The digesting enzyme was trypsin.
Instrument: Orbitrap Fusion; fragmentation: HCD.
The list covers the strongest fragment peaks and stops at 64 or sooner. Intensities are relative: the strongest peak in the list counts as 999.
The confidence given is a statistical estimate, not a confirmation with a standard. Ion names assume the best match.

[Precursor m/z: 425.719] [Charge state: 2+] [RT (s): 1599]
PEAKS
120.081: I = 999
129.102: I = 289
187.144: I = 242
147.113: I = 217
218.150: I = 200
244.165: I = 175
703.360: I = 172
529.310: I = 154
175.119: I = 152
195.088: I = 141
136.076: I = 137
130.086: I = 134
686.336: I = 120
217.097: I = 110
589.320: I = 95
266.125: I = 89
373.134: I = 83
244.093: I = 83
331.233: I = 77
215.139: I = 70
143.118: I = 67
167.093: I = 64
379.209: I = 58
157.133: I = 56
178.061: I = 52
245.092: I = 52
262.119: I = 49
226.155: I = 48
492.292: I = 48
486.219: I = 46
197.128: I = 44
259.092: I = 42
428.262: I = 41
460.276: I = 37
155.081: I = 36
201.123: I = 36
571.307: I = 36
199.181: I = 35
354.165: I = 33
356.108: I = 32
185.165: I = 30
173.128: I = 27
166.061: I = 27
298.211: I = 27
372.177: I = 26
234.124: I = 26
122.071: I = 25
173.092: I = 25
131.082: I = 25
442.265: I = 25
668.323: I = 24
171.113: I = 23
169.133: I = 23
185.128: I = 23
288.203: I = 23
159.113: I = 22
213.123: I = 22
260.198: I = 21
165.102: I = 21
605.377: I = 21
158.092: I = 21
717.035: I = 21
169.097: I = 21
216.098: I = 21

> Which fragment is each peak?
- y1, 147.11
- y2, 218.15
- y3, 331.23
- y4, 460.28
- y5, 589.32
- y6, 703.36
- b2, 262.12
- y1-H2O, 129.10
- y1-NH3, 130.09
- y2-NH3, 201.12
- y4-H2O, 442.27
- y5-H2O, 571.31
- y6-NH3, 686.34
- b2-NH3, 245.09
- a2, 234.12
- internal LA-CO, 157.13
- internal LA, 185.13
- internal NE-CO, 216.10
- internal NE, 244.09
- internal EE, 259.09
- internal EEL-H2O, 354.17
- internal EEL, 372.18
- internal NEE, 373.13
- internal NEEL, 486.22
- imm F, 120.08

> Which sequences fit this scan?
FNEELAK (confidence 99%)

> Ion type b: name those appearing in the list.
b2.

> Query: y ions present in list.
y1, y2, y3, y4, y5 and y6.